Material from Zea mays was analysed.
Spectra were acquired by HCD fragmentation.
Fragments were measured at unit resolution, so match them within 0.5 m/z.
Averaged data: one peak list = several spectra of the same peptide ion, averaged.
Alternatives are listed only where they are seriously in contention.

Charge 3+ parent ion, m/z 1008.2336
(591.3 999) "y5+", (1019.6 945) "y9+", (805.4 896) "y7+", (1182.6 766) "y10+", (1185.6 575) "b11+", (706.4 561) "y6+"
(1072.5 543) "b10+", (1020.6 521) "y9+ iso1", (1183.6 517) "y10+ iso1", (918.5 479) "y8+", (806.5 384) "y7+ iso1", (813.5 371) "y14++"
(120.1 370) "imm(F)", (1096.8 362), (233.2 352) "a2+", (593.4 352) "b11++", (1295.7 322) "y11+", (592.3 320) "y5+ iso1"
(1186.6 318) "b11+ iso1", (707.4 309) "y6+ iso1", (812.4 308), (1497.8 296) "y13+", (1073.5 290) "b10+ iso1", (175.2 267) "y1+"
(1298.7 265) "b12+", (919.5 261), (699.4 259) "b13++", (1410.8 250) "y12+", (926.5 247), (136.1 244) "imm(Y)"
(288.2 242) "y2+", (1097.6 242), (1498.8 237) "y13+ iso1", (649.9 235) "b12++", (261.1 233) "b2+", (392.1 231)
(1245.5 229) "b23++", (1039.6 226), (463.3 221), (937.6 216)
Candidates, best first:
- FLPVKATSDLLLVQSDLYTLVDGFVIR, near certain
Formula: C142H228N32O40 | Matched intensity: 85% | Bond coverage: 17 of 26 | Order taken from the database: F1-L2, P3-L10, F24-V25